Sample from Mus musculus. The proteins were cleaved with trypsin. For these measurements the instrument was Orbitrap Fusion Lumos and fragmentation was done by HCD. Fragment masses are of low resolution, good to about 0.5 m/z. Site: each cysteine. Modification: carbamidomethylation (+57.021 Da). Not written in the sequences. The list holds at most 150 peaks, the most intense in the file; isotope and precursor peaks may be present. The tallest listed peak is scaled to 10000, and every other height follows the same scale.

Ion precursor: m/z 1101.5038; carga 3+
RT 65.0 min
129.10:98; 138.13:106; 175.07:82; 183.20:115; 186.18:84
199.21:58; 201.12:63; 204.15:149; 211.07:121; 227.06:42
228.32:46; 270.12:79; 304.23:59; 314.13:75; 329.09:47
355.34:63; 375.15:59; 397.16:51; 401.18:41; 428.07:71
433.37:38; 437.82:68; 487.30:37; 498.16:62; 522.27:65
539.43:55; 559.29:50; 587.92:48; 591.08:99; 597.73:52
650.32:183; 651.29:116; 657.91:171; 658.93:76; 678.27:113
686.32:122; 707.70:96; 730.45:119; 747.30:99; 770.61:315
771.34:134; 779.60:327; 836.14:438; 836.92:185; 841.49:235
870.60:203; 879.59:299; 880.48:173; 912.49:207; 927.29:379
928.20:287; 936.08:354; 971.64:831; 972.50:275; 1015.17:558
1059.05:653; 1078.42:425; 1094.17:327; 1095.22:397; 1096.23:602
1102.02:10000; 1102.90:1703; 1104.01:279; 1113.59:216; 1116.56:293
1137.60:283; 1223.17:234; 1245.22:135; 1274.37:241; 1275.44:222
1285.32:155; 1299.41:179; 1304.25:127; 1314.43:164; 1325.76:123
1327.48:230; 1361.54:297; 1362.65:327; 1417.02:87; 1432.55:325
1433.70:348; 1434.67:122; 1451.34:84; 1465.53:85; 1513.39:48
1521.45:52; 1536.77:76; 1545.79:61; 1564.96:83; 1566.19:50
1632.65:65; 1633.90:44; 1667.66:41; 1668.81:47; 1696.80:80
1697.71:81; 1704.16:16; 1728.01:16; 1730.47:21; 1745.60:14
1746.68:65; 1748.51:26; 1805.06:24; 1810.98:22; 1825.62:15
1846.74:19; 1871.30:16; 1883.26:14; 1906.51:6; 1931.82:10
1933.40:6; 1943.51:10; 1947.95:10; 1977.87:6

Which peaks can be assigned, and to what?
175.07 y1, 204.15 a3, 304.23 y2, 433.37 y3, 487.30 y4-NH3, 650.32 b6, 657.91 b12^2, 678.27 y6, 686.32 b13^2, 747.30 b7, 779.60 b15^2, 836.14 b16^2, 841.49 y7, 870.60 b17-H2O^2, 879.59 b17^2, 936.08 b18^2, 971.64 b19^2, 1015.17 b20^2, 1078.42 b10, 1094.17 b22^2, 1116.56 y10, 1137.60 b23^2, 1274.37 y12, 1275.44 y12 M+1, 1304.25 b26-H2O^2, 1314.43 b12, 1327.48 y26^2, 1361.54 y13, 1432.55 y14, 1433.70 y14 M+1, 1545.79 y15, 1564.96 b31^2, 1632.65 y16, 1931.82 y19

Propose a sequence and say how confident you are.
1. SGSFRDPTDDVHGSVLSLASSASSTYSSAEER, 99%

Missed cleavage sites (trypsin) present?
The enzyme failed to cut after R5, giving a count of 1.

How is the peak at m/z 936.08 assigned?
m/z: 936.08 | Ion: b18^2 | Description: the first 18 residues (SGSFRDPTDDVHGSVLSL), charge 2+

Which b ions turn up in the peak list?
b6, b7, b10, b12, b13, b15, b16, b17, b18, b19, b20, b22, b23 and b31.